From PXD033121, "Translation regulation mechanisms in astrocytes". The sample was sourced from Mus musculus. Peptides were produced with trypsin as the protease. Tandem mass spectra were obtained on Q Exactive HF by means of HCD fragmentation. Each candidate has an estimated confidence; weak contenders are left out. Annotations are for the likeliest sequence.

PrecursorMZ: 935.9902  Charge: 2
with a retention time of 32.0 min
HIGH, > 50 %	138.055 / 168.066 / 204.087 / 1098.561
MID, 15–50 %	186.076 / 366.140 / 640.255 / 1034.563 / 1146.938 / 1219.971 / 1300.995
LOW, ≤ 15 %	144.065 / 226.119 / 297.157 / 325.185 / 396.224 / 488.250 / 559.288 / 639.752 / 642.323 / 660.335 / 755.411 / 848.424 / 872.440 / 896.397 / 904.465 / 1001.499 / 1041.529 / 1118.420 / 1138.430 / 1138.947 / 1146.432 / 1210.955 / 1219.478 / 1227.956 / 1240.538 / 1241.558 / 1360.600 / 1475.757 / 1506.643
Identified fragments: y8 1001.499 | y9 +P 1098.561 | y12 +YTI 1475.757 | b3 +APQ 297.157 | b4 +V 396.224 | b5 +Y 559.288 | b6 +T 660.335 | y9-CH4SO 1034.563 | b6-H2O 642.323 | b7-H2O 755.411 | int PQV 325.185 | int PQVY 488.250
Possible identities:
1. APQVYTIPPPKE(+57.02)QM(+15.99)AK, probability 25%
2. APQVYTIPPPK(+57.02)EQM(+15.99)AK, probability 15%
Neutral mass: 1869.966 Da